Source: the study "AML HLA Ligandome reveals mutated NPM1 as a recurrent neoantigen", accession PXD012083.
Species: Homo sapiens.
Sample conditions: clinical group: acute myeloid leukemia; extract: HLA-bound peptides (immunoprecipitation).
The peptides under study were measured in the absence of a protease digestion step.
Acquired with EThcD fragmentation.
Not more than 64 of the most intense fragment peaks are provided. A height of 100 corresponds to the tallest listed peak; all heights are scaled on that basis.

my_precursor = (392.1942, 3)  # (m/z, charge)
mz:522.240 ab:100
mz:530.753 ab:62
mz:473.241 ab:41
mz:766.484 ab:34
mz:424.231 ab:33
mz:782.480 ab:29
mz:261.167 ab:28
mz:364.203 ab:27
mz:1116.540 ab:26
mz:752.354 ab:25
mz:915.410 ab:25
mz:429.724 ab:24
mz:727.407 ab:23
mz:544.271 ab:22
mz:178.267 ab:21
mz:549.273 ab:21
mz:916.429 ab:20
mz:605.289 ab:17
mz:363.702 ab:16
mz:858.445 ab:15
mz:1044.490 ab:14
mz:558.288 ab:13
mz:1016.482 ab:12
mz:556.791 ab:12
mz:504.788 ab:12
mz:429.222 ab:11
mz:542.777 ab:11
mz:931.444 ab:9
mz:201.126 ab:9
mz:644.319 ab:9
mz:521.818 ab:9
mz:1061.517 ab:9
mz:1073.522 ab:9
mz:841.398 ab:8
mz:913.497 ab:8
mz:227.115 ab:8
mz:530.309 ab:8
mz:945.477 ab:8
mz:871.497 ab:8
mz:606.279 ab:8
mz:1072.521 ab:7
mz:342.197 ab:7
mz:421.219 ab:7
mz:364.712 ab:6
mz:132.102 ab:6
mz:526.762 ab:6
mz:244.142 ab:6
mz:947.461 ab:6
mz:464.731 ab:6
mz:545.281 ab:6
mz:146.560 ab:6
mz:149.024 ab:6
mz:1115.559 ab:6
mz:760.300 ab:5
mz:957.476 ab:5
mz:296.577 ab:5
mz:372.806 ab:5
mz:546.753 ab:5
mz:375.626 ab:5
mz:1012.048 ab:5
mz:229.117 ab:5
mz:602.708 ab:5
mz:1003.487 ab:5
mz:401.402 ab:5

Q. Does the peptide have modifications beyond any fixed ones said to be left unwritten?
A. No, nothing to report.

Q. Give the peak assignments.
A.
  132.102 y1
  931.444 y7
  544.271 y8++
  605.289 z5
  752.354 z6
  915.410 z7
  244.142 b2
  841.398 b6
  421.219 b6++
  464.731 b7++
  522.240 b8++
  261.167 c2
  424.231 c3
  727.407 c5
  364.203 c5++
  858.445 c6
  429.724 c6++
  945.477 c7
  473.241 c7++
  530.753 c8++
  229.117 y2-H2O
  916.429 z7+H
  1072.521 z8+H
  227.115 b2-NH3
  1073.522 z8+H 13C

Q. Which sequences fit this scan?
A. SRYFRMSDI
How sure: 99%

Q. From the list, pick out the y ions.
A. y1, y7 and y8.